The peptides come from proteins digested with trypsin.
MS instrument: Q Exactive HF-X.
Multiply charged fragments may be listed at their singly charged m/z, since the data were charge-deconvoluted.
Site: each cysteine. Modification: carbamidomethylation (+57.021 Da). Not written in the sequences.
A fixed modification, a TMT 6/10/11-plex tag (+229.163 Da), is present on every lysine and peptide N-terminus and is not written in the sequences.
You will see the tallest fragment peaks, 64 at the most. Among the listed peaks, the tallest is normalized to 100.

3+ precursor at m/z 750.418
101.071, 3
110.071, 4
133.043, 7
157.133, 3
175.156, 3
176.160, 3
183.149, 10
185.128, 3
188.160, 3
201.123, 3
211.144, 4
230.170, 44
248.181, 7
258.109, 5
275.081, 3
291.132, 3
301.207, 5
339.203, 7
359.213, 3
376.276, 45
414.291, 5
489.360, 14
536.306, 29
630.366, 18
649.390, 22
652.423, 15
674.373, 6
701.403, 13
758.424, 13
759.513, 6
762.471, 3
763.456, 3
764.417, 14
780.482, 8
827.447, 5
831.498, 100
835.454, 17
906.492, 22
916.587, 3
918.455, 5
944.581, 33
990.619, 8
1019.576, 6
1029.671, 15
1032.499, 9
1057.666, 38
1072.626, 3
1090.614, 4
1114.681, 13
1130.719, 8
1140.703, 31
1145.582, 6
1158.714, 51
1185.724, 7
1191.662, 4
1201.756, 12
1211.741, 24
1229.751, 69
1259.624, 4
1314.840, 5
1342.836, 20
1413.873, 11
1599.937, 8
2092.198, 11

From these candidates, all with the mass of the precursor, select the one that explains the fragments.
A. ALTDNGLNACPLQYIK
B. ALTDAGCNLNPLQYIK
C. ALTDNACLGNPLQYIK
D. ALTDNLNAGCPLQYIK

Answer: B (ALTDAGCNLNPLQYIK). Matched b and y fragment ions: 9 for A, 14 for B, 10 for C and 9 for D.

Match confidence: 0.99
Assigned peaks:
376.276	y_1 +K
489.360	y_2 +I
652.423	y_3 +Y
780.482	y_4 +Q
990.619	y_6 +PL
301.207	b_1 +A
414.291	b_2 +L
630.366	b_4 +TD
701.403	b_5 +A
758.424	b_6 +G
918.455	b_7 +C
1032.499	b_8 +N
1145.582	b_9 +L
1259.624	b_10 +N
762.471	y_4-H2O
763.456	y_4-NH3
101.071	immonium Q
133.043	immonium C(cam)
230.170	intact tag